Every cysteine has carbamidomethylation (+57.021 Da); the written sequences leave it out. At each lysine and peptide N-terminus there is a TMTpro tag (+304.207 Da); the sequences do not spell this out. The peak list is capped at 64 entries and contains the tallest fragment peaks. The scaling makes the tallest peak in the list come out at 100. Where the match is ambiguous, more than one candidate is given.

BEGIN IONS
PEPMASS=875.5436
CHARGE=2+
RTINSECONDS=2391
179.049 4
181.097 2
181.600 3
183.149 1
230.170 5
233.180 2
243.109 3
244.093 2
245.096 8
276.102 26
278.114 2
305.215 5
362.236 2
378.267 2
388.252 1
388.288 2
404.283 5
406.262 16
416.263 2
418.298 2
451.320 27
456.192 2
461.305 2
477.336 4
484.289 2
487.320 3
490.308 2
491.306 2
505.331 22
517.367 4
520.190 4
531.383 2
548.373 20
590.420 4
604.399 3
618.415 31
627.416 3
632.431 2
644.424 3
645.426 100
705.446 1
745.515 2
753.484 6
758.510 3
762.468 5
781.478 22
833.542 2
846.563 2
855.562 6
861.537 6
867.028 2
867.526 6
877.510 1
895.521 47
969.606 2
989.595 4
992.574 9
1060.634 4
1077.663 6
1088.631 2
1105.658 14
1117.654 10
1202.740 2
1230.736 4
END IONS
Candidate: TVLYNPLPPK
Conf.: secure
Molecular formula: C71[13C]14H138N14[15N]4O20; From protein: U3 small nucleolar RNA-associated protein 4 homolog (Utp4, Q8R2N2); Precursor neutral mass: 1749.073 Da; Order taken from the database: none
Annotated peaks:
  451.320 y1
  548.373 y2
  645.426 y3
  758.510 y4
  855.562 y5
  969.606 y6
  406.262 b1
  505.331 b2
  618.415 b3
  781.478 b4
  895.521 b5
  992.574 b6
  1105.658 b7
  627.416 y3-H2O
  487.320 b2-H2O
  877.510 b5-H2O
  1088.631 b7-NH3
  378.267 a1
  477.336 a2
  590.420 a3
  753.484 a4
  867.526 a5
  1077.663 a7
  867.028 precursor-NH3++
  278.114 internal-YN
  305.215 intact tag

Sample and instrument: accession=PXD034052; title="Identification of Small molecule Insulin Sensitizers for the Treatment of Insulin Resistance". Organism(s): Mus musculus. The sample: multiplex: pooled TMTpro-16plex channels of mixed experimental conditions. Cleavage enzyme: trypsin. Acquisition: HCD on Orbitrap Eclipse.